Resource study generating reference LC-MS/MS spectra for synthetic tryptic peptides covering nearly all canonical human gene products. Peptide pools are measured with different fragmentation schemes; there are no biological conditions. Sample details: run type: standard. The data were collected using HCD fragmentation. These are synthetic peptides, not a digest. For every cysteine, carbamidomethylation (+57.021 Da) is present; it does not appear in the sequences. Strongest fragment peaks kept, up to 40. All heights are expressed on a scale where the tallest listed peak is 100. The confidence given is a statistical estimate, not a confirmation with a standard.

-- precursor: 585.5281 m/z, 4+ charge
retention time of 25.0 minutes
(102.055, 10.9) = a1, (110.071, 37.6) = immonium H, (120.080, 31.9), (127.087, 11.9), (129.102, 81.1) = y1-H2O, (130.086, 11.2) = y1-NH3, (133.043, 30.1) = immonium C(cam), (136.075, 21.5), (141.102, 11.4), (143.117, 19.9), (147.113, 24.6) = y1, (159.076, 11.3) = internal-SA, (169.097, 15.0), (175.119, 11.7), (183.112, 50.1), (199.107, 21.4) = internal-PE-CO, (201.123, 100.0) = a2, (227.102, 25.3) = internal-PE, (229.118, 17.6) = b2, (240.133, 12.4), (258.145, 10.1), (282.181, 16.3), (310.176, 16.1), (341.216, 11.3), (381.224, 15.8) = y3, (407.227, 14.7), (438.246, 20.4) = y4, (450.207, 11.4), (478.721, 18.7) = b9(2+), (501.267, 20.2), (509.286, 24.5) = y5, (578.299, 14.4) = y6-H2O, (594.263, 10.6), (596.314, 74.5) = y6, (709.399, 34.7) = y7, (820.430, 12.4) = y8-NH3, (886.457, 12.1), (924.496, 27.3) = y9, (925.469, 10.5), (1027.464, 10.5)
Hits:
#1 EVPEGNSKDLDACSQLSAGPHK (fairly high)
Explained intensity: 65%; Backbone bonds with an ion: 9 of 21; Precursor neutral mass: 2338.083 Da; Residues the ladder does not order: E1-V2, P3-D9, L10-C13, S14-Q15, P20-H21